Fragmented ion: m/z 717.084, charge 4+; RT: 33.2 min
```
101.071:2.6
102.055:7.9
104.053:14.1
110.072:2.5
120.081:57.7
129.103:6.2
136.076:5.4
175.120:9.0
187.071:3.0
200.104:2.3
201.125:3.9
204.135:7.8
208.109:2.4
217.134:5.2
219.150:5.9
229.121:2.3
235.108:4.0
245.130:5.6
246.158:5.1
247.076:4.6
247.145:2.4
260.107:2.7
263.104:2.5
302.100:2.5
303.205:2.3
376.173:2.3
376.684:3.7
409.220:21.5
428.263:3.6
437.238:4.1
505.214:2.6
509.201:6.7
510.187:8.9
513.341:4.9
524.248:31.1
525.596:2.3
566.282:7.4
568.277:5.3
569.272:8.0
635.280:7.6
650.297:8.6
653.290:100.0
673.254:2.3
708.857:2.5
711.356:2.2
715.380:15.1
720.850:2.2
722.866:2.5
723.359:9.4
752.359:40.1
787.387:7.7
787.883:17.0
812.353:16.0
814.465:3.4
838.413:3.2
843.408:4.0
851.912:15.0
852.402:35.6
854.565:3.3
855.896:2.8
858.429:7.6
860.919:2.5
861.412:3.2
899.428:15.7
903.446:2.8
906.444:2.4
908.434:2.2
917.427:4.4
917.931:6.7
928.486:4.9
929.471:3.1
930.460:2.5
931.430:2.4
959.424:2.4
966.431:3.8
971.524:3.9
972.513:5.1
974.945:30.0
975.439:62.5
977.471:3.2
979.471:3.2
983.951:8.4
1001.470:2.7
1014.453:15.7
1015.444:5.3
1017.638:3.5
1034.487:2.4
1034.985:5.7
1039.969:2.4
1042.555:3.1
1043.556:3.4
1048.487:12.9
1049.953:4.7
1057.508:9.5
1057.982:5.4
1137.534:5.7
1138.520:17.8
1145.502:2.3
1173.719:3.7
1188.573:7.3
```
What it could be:
- QPGEDYKTVHPPLEEMDFVEDYAR, good, 90%
Modified residues: none
Elemental formula: C127H185N31O43S
Monoisotopic mass: 2864.2963 Da
Intensity explained: 74%
Backbone bonds with an ion: 10 of 23
Source protein: Methyl-coenzyme M reductase subunit gamma (mcrG, Q6LWZ6)
Taxon: Methanococcus maripaludis
Order taken from the database: Q1-H10, P11-E15
Marked peaks:
ion	m/z
a1+	101.071
immonium E	102.055
immonium M	104.053
immonium H	110.072
immonium F	120.081
immonium Y	136.076
y1+	175.120
int. GE	187.071
int. TV	201.125
b2-H2O+	208.109
int. FV-CO	219.150
int. VE	229.121
int. YA	235.108
y2+	246.158
int. MD	247.076
int. FV	247.145
int. DF	263.104
int. GED	302.100
y6++	376.684
y3+	409.220
b5-H2O+	509.201
b5-NH3+	510.187
y4+	524.248
int. PPLEE	566.282
b10-H2O++	569.272
y5-H2O+	635.280
y5+	653.290
b6-NH3+	673.254
b13-H2O++	722.866
b13-NH3++	723.359
y6+	752.359
b14-H2O++	787.387
b14-NH3++	787.883
b15-H2O++	851.912
b15-NH3++	852.402
y14++	855.896
b15++	860.919
y7+	899.428
b16-H2O++	917.427
b16-NH3++	917.931
b17-H2O++	974.945
b17-NH3++	975.439
b17++	983.951
b9-NH3+	1001.470
y8+	1014.453
b18-H2O++	1048.487
b10-H2O+	1137.534
b10-NH3+	1138.520
y9+	1145.502
Apparently also in the isolation window: IANAHGFFIAQADM[Oxidation]MPLVGK/3 at m/z 716.36, with y2+ 204.135, y3+ 303.205, y5+ 513.341, b7+ 711.356, b8+ 858.429, y8+ 906.444, b10+ 1042.555

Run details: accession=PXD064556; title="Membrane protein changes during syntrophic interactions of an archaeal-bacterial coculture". Organisms in this study: Nitratidesulfovibrio vulgaris str. Hildenborough and Methanococcus maripaludis S2. Protein cleavage by trypsin. Measured on Orbitrap Exploris 480 (HCD).